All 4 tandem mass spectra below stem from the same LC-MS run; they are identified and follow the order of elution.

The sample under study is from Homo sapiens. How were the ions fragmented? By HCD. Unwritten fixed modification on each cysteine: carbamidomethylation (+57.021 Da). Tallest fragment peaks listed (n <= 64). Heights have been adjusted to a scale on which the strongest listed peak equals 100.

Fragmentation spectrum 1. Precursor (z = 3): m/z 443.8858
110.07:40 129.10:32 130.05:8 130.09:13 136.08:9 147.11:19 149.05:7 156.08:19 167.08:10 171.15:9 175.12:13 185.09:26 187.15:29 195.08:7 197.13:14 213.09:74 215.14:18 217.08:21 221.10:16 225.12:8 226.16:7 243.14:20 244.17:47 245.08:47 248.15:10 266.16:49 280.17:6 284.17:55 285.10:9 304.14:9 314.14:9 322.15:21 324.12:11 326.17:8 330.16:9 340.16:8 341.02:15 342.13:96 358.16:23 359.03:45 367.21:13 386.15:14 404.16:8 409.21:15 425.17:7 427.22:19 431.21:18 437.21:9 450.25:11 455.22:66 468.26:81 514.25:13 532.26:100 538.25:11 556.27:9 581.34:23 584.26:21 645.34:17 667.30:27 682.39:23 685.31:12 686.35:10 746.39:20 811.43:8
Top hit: PDELETITM(+15.99)HK (99%)
Theoretical neutral mass: 1328.6282 Da | Matched intensity: 76% | Cleavages seen: 9 of 10 | Stretches of unproven order: P1-D2
Assignments:
110.07: imm H
129.10: y1-H2O
130.09: y1-NH3
147.11: y1
185.09: a2
187.15: int. TI-CO
195.08: b2-H2O
197.13: int. TI-H2O
213.09: b2
215.14: int. TI
217.08: int. DE-CO
225.12: int. EL-H2O
243.14: int. EL
245.08: int. DE
266.16: y2-H2O
284.17: y2
285.10: int. M(+15.99)H
314.14: a3
324.12: b3-H2O
342.13: b3
358.16: int. DEL
367.21: y3-CH4SO
386.15: int. TM(+15.99)H
427.22: a4
431.21: y3
437.21: b4-H2O
455.22: b4
468.26: y4-CH4SO
514.25: y4-H2O
532.26: y4
556.27: a5
581.34: y5-CH4SO
584.26: b5
645.34: y5
667.30: b6-H2O
682.39: y6-CH4SO
685.31: b6
746.39: y6

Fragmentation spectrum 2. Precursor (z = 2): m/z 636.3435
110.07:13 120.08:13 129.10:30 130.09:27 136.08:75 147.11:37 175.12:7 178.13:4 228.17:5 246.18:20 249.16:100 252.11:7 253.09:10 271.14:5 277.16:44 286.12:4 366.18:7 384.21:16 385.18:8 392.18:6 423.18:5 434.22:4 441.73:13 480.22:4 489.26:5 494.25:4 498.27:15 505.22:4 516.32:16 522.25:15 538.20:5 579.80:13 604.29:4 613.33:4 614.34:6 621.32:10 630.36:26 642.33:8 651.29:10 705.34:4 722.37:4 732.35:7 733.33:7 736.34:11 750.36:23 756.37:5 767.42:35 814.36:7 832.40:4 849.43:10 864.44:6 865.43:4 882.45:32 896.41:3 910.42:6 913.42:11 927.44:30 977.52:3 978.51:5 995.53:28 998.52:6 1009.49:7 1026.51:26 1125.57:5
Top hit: LYLDHNGNVVK (99%)
Theoretical neutral mass: 1270.6670 Da | Matched intensity: 80% | Cleavages seen: 9 of 10 | Stretches of unproven order: G7-N8
Assignments:
110.07: imm H
129.10: y1-H2O
130.09: y1-NH3
136.08: imm Y
147.11: y1
228.17: y2-H2O
246.18: y2
249.16: a2
252.11: int. HN
253.09: int. DH
271.14: int. GNV
277.16: b2
286.12: int. NGN
366.18: int. LDH
384.21: y7^2
385.18: int. NGNV
392.18: int. YLD
423.18: int. HNGN
441.73: y8^2
480.22: int. LDHN
489.26: y9-H2O^2
498.27: y9^2
516.32: y5
579.80: y10^2
613.33: y6-NH3
614.34: a5
630.36: y6
642.33: b5
756.37: b6
767.42: y7
864.44: y8-H2O
865.43: y8-NH3
882.45: y8
927.44: b8
977.52: y9-H2O
978.51: y9-NH3
995.53: y9
1009.49: b9-NH3
1026.51: b9
1125.57: b10

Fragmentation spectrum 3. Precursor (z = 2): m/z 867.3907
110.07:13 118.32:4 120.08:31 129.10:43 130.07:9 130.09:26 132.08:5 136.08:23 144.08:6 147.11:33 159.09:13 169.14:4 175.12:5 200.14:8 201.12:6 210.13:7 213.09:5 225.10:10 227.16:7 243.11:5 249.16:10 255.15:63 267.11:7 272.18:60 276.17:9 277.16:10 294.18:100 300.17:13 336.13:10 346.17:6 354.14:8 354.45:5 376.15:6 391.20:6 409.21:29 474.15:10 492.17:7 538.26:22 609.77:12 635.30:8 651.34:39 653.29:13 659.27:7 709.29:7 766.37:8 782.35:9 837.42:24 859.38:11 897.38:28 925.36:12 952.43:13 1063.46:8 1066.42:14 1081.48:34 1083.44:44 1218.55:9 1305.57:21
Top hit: WLESHQ(+0.98)DADIEDFK (99%)
Theoretical neutral mass: 1732.7580 Da | Matched intensity: 76% | Cleavages seen: 12 of 13 | Stretches of unproven order: W1-L2
Assignments:
110.07: imm H
120.08: imm F
129.10: y1-H2O
130.09: y1-NH3
147.11: y1
159.09: imm W
225.10: int. SH
267.11: int. HQ(+0.98)
272.18: a2
276.17: y2-H2O
277.16: y2-NH3
294.18: y2
300.17: b2
336.13: int. ESH-H2O
354.14: int. ESH
391.20: y3-H2O
409.21: y3
538.26: y4
609.77: y10^2
635.30: b5-H2O
651.34: y5
653.29: y11^2
709.29: y12-NH3^2
766.37: y6
782.35: b6
837.42: y7
897.38: b7
952.43: y8
1063.46: y9-H2O
1066.42: b9-NH3
1081.48: y9
1083.44: b9
1218.55: y10
1305.57: y11

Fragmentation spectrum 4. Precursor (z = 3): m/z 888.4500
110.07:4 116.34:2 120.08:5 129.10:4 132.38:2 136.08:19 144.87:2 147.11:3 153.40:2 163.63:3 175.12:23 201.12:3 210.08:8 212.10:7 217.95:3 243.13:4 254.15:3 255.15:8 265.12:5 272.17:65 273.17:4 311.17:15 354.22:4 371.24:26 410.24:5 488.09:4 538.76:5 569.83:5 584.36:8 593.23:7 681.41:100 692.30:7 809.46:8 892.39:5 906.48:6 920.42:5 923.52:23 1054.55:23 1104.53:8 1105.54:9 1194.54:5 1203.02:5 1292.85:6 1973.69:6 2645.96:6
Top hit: LGELPHDQDVVEYIMNQPNVVPR as its M+1 isotope (90%)
Theoretical neutral mass: 2661.3221 Da | Matched intensity: 76% | Cleavages seen: 9 of 22 | Stretches of unproven order: L1-V10, V11-I14, N19-V20
Assignments:
110.07: imm H
136.08: imm Y
175.12: y1
212.10: int. PN
243.13: int. EL
255.15: y2-NH3
272.17: y2
311.17: int. PNV
354.22: y3-NH3
371.24: y3
584.36: y5
681.41: y6
692.30: int. PHDQDV
809.46: y7
906.48: y8-NH3
923.52: y8
1054.55: y9
1104.53: b10
1105.54: b10 iso1